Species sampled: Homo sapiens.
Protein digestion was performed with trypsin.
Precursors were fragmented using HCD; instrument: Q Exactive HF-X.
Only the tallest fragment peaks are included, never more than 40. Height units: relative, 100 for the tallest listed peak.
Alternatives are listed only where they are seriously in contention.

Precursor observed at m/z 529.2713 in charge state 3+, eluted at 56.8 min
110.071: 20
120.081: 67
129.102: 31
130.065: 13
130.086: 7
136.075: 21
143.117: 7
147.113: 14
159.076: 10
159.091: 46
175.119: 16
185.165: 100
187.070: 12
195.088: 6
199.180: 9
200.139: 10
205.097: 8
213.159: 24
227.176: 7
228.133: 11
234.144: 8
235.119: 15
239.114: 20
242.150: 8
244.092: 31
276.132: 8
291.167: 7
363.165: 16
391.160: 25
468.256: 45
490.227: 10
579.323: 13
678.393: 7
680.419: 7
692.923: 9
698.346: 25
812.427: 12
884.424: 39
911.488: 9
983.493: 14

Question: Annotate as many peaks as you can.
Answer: y1 147.113, y2 234.144, y4 468.256, y6 698.346, y7 884.424, y8 983.493, b2 213.159, y1-H2O 129.102, y1-NH3 130.086, a2 185.165, int DA-CO 159.076, int DA 187.070, int GF 205.097, int PH 235.119, int DAG 244.092, int AGF 276.132, int DAGF 391.160, H immonium 110.071, F immonium 120.081, W immonium 159.091

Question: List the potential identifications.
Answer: LVDAGFVWTEPHSK
Confidence: secure, 99%

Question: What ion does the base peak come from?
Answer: m/z 185.165 is a2: the first 2 residues (LV), charge 1+, minus CO.

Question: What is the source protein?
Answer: 60S ribosomal export protein NMD3 (NMD3, Q96D46), residues 95 to 108.